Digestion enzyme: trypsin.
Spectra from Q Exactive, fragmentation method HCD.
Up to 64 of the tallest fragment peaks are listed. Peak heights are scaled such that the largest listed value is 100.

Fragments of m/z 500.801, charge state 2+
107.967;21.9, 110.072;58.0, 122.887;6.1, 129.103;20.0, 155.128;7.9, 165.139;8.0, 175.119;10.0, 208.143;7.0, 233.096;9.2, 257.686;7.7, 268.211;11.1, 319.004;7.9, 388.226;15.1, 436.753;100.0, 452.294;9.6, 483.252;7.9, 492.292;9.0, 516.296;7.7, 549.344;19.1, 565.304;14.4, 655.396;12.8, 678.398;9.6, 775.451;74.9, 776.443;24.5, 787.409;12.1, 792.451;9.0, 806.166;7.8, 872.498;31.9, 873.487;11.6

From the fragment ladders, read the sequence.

Precursor (2+) at m/z 500.801: neutral mass 999.587 Da.

Starting from water plus a proton (19.018), the y series reads from the C-terminus:
y1 175.119: +156.101 = R
y? 565.304: +390.185 = a gap, not read here
y? 678.398: +113.094 = L/I
y? 775.451: +97.053 = P
y? 872.498: +97.047 = P
From the last y ion to the whole peptide (MH+): 128.10 = K

Partial sequence: KPPL[390.185 Da]R. Leu and Ile weigh the same, so both are written L.

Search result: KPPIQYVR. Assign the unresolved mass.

QYV weighs 390.190, for the gap of 390.185.
Total: 999.587 Da calculated, 999.587 Da from the precursor.

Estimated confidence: 0.98
Annotation: 436.75 = y7^2; 775.45 = y6; 872.50 = y7; 388.23 = y6^2; 565.30 = y4; 175.12 = y1; 678.40 = y5; 492.29 = p-NH3^2; 208.14 = b2-H2O